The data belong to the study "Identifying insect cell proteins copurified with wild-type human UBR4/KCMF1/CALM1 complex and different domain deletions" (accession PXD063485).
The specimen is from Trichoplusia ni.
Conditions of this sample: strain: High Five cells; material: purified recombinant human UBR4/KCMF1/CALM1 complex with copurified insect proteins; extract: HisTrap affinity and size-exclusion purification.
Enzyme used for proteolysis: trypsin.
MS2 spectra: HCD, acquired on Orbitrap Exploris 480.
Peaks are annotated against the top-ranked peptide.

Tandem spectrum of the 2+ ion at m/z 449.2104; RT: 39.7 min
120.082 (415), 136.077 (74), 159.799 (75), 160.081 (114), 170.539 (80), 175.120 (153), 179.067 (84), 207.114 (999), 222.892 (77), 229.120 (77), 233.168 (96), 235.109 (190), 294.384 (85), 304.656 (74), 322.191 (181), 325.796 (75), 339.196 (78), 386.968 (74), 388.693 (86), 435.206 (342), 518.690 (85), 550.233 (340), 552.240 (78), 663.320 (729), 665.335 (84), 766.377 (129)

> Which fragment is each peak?
120.08 = immonium F; 175.12 = y1; 207.11 = a2; 229.12 = int. LD; 235.11 = b2; 435.21 = y3; 550.23 = y4; 663.32 = y5

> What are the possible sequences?
SFLDMER
ID confidence: 0.90
Close rivals: none close

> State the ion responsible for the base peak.
mz=207.114; ion=a2; description=the first 2 residues (SF), charge 1+, minus CO

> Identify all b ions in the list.
b2.

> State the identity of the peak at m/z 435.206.
The signal at m/z 435.206 is annotated y3: the last 3 residues (MER), charge 1+.

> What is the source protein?
Reticulon-like protein (LOC113497813, A0A7E5VYE6), residues 64 to 70.